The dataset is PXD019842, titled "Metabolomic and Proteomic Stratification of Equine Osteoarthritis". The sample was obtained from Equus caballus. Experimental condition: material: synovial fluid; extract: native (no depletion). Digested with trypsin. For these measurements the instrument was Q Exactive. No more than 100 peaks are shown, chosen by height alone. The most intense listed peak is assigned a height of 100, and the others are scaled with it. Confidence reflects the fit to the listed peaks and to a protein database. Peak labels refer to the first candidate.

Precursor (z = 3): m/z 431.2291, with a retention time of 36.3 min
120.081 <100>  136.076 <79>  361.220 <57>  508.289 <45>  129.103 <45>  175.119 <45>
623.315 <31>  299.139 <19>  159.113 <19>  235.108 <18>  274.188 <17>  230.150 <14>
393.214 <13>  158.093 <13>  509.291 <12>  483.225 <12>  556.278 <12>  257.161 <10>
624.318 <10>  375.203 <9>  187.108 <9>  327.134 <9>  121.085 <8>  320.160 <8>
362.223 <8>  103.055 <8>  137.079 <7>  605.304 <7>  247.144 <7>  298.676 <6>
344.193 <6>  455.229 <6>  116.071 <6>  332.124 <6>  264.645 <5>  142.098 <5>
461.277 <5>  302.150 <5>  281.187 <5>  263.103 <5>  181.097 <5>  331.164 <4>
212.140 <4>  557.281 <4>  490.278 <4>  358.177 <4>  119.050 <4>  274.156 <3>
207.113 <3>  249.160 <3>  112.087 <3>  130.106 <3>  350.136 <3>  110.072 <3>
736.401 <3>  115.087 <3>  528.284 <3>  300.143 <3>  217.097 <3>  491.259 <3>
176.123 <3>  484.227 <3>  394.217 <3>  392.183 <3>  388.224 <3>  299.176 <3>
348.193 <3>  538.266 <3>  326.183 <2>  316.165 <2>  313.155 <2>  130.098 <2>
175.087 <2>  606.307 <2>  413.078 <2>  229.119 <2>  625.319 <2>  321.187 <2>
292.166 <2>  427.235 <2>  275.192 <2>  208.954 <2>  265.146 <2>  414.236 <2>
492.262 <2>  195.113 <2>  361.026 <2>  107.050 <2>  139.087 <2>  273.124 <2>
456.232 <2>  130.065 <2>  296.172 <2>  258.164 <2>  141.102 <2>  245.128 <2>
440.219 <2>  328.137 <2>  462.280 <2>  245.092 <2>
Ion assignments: [(175.119, "y1 +R"), (274.188, "y2 +V"), (361.220, "y3 +S"), (508.289, "y4 +F"), (623.315, "y5 +D"), (736.401, "y6 +L"), (230.150, "b2 +TK"), (393.214, "b3 +Y"), (556.278, "b4 +Y"), (158.093, "y1-17"), (257.161, "y2-17"), (344.193, "y3-17"), (490.278, "y4-18"), (491.259, "y4-17"), (605.304, "y5-18"), (212.140, "b2-18"), (375.203, "b3-18"), (538.266, "b4-18"), (326.183, "b5-18^2"), (528.284, "a4"), (159.113, "internal SV-28"), (187.108, "internal SV"), (207.113, "internal FS-28"), (217.097, "internal FS-18"), (229.119, "internal LD"), (235.108, "internal FS"), (263.103, "internal DF"), (292.166, "internal KY"), (299.139, "internal YY-28"), (327.134, "internal YY"), (332.124, "internal DFS-18"), (350.136, "internal DFS"), (392.183, "internal YLD"), (440.219, "internal YYL"), (455.229, "internal KYY"), (112.087, "immonium R-17"), (120.081, "immonium F"), (136.076, "immonium Y"), (121.085, "immonium F isotope"), (137.079, "immonium Y isotope"), (176.123, "y1 isotope"), (258.164, "y2-17 isotope"), (275.192, "y2 isotope"), (300.143, "internal YY-28 isotope"), (328.137, "internal YY isotope"), (362.223, "y3 isotope"), (394.217, "b3 isotope"), (456.232, "internal KYY isotope"), (492.262, "y4-17 isotope"), (509.291, "y4 isotope"), (557.281, "b4 isotope"), (606.307, "y5-18 isotope"), (624.318, "y5 isotope"), (625.319, "y5 2nd isotope")]
Suggested sequence: TKYYLDFSVR
Confidence: 0.98
Mods: none
Theoretical neutral mass: 1290.6608 Da
Precursor error: +3.6 ppm
Intensity explained: 77%
Bonds covered: 8 of 9
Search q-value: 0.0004
Protein match: Histidine-rich glycoprotein (hrg, A0A915VF08)
Protein positions: 195-204
Species: Equus caballus
Observed mass: 1290.665 Da
Order taken from the database: T1-K2